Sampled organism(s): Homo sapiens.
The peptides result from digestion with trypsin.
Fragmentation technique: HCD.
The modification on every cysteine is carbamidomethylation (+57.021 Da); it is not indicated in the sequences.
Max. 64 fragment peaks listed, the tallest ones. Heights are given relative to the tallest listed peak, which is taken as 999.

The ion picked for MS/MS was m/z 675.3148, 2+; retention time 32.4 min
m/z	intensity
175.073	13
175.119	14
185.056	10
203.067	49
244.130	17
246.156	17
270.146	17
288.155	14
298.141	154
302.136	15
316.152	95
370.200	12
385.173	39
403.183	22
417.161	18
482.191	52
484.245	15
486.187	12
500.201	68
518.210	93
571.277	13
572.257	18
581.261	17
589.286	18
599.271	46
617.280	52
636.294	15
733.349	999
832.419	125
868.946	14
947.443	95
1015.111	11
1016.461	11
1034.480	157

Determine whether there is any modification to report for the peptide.
No, there is none to report.

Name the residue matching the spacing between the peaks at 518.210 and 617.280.
The difference is 99.070, which corresponds to valine (V), residue mass 99.068.

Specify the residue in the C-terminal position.
Arginine (R)

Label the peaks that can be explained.
175.073: a2, 175.119: y1, 185.056: b2-18, 203.067: b2, 246.156: y2, 288.155: a3, 298.141: b3-18, 302.136: SDV internal, 316.152: b3, 385.173: b4-18, 403.183: b4, 500.201: b5-18, 518.210: b5, 589.286: a6, 599.271: b6-18, 617.280: b6, 636.294: y6, 733.349: y7, 832.419: y8, 947.443: y9, 1016.461: y10-18, 1034.480: y10

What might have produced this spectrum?
DSLSDVPSSSEAR
How sure: 99%

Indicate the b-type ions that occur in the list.
b2, b3, b4, b5 and b6.

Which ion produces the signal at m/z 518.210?
mz=518.210; ion=b5; description=the first 5 residues (DSLSD), charge 1+